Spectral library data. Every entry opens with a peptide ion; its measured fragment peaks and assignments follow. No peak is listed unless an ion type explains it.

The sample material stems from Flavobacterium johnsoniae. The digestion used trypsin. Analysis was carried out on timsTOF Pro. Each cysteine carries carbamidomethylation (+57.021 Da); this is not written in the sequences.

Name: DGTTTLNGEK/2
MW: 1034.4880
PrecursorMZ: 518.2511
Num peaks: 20
256.093 11 b3-H2O
274.103 7 b3
276.152 6 y2
322.175 8 y6-H2O++
333.171 17 y3
357.139 10 b4-H2O
386.200 6 internal-TLNG
447.221 35 y4
451.729 12 y9-H2O++
452.232 17 y9-NH3++
458.184 6 b5-H2O
509.249 10 parent-H2O++
542.287 5 y5-H2O
560.306 33 y5
571.263 13 b6-H2O
661.351 100 y6
744.394 4 y7-H2O
745.371 6 y7-NH3
762.395 73 y7
863.440 7 y8
P(correct): 0.99